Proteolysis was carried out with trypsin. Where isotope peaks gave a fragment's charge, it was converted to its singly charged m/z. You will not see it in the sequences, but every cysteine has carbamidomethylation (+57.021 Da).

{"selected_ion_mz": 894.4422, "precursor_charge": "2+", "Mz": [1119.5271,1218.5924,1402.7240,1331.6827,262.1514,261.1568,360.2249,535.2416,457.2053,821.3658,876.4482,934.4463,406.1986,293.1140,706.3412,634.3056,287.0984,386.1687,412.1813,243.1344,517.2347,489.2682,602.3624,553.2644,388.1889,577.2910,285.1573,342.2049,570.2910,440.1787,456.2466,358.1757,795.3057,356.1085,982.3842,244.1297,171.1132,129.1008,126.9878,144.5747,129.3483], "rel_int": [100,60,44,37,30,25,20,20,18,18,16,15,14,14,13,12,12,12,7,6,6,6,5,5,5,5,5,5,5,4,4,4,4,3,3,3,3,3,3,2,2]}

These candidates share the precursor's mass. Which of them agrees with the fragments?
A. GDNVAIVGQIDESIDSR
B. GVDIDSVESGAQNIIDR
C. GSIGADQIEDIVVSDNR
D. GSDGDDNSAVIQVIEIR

Candidate A: GDNVAIVGQIDESIDSR. b and y ions matched: 13 for A, 0 for B, 0 for C and 0 for D.

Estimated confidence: 0.99
Fragment assignments:
mz,ion
1119.5271,y10
1218.5924,y11
1402.7240,y13
1331.6827,y12
262.1514,y2
457.2053,b5
821.3658,y7
934.4463,y8
706.3412,y6
287.0984,b3
386.1687,b4
553.2644,b6-NH3
577.2910,y5
285.1573,int. NVA
570.2910,b6
440.1787,b5-NH3
358.1757,a4
171.1132,int. VA